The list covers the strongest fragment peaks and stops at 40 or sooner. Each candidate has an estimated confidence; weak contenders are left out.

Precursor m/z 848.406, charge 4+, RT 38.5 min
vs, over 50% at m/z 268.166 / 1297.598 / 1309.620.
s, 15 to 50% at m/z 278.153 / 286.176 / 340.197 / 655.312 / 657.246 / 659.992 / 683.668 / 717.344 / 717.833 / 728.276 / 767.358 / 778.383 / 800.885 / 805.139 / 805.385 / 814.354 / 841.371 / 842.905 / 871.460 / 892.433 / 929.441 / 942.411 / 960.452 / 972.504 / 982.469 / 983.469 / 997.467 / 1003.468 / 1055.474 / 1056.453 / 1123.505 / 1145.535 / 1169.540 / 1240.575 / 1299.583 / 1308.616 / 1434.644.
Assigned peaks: 278.153 y2 +MK; 1056.453 y9; 1169.540 y10 +L; 1240.575 y11 +A; 1297.598 y12 +G; 1434.644 y13 +H; 717.833 y13++; 767.358 y14++ +V; 997.467 y18++; 1123.505 y20++ +HD; 805.139 y29++++; 972.504 b9; 717.344 b20+++; 268.166 internal LAT-H2O; 286.176 internal LAT; 340.197 internal PNK; 805.385 y29++++ isotope
Potential peptides: {"TAPNKFEALATHDTMVEVHGALN[+0.9840]TIAC[+57.0215]SMMK via the M+1 peak": 0.45, "none of these": 0.55}
Precursor neutral mass: 3389.595 Da (M+1 peak)

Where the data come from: Source species: Trichuris suis. The protease here was trypsin. The experiment used Q Exactive as its mass spectrometer.